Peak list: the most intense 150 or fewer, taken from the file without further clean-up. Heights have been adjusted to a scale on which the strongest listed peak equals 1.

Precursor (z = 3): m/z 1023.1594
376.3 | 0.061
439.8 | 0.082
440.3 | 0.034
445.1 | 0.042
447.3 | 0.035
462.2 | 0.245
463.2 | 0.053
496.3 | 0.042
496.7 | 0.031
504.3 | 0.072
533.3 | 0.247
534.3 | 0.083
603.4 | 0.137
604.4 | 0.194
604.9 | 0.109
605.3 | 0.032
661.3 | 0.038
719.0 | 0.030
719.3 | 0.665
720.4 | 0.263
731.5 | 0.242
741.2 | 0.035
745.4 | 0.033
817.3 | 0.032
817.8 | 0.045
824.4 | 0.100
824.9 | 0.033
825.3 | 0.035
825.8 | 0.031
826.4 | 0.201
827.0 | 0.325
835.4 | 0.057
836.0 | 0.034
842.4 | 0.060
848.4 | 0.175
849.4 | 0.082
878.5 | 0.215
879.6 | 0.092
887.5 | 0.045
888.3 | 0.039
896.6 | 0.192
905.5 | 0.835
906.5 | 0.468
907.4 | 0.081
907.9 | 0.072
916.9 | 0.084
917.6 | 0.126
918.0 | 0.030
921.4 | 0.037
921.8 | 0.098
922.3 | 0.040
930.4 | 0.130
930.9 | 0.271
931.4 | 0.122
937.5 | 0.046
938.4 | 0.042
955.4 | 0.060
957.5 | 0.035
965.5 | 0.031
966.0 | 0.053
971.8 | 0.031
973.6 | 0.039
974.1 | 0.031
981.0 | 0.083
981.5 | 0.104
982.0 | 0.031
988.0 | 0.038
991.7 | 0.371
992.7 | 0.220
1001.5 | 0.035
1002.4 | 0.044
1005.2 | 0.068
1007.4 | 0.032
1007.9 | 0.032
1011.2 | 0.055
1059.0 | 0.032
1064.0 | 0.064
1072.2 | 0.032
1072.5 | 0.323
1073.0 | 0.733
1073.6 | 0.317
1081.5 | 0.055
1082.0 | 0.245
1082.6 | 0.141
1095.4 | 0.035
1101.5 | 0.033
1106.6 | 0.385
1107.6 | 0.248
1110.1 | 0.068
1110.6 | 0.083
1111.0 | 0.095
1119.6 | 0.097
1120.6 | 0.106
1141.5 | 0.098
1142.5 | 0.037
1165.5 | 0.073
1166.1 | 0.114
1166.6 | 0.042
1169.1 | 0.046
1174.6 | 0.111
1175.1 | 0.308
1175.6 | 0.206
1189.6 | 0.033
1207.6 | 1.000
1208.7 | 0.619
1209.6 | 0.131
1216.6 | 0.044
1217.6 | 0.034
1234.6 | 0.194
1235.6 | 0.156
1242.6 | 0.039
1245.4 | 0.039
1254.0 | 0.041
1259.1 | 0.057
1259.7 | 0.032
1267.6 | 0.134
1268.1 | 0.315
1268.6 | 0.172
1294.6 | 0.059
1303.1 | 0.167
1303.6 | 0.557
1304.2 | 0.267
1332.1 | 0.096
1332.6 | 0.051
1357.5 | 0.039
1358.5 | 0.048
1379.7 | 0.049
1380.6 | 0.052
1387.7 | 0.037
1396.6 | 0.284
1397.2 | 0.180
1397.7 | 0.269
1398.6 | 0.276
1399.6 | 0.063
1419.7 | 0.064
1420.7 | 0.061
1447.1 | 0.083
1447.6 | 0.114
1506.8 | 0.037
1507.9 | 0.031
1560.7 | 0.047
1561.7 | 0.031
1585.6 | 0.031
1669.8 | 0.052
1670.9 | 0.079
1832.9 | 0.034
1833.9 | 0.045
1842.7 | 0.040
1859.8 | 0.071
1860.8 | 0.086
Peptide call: [TMTpro]-AAGVQFLDTPDSYYDTLGEWAGETR at M+1
Confidence: 85%
Measured neutral mass: 3066.456 Da (M+1 peak)
Order not shown by the fragments: P10-D11, T16-L17
Ion assignments:
y4 462.2
y5 533.3
y6 719.3
y7 848.4
y8 905.5
y10 1119.6
y11 1234.6
y13 1560.7
y14++ 824.4
y16 1859.8
y16++ 930.9
y17++ 981.0
b1 376.3
b2 447.3
b3 504.3
b4 603.4
b5 731.5
b6 878.5
b6++ 439.8
b7 991.7
b8 1106.6
b9 1207.6
b9++ 604.4
b11 1419.7
b12 1506.8
b13 1669.8
b13++ 835.4
b14 1832.9
b14++ 916.9
b17++ 1082.0
b18++ 1110.1
b19++ 1174.6
b20++ 1267.6
b21++ 1303.6
b22++ 1332.1
b23++ 1396.6
b24++ 1447.1
y9-NH3 1001.5
y11-H2O 1216.6
y12-H2O 1379.7
b7-H2O 973.6
b17-H2O++ 1072.5
y4 13C 463.2
y5 13C 534.3
y6 13C 720.4
y7 13C 849.4
b6 13C 879.6
y8 13C 906.5
b7 13C 992.7
b8 13C 1107.6
b9 13C 1208.7
y11 13C 1235.6
b11 13C 1420.7
b12 13C 1507.9
y13 13C 1561.7
b14 13C 1833.9
y16 13C 1860.8

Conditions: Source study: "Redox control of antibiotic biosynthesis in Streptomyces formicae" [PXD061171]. The material is from Streptomyces formicae. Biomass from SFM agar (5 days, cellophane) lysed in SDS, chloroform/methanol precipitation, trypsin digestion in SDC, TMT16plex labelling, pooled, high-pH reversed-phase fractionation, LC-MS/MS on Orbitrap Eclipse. The sample: material: whole-cell biomass; medium: SFM agar; time: 5 days growth. Protease used: trypsin. For these measurements the instrument was Orbitrap Eclipse and fragmentation was done by CID. Fragments were measured at unit resolution, so match them within 0.5 m/z.